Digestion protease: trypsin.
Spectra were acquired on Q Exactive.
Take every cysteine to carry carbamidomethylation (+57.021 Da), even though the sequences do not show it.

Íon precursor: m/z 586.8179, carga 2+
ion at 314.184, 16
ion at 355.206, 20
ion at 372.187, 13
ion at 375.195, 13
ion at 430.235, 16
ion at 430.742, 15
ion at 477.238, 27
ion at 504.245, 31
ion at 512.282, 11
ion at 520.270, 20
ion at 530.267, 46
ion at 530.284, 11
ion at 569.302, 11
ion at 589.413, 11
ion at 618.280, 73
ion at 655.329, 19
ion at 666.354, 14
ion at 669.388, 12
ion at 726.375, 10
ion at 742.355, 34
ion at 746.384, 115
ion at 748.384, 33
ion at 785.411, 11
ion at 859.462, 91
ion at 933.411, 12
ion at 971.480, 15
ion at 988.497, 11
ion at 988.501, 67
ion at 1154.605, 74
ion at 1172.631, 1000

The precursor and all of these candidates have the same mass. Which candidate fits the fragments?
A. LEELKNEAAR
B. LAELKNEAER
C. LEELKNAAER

The answer is B. b and y ions with a match: 1 for A, 9 for B and 2 for C.

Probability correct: 99%
Fragment annotation: [(746.384, "y6"), (859.462, "y7"), (618.280, "y5"), (988.501, "y8"), (530.267, "y9^2"), (504.245, "y4"), (430.235, "y7^2"), (971.480, "y8-NH3"), (372.187, "int. KNE"), (375.195, "y3"), (669.388, "b6")]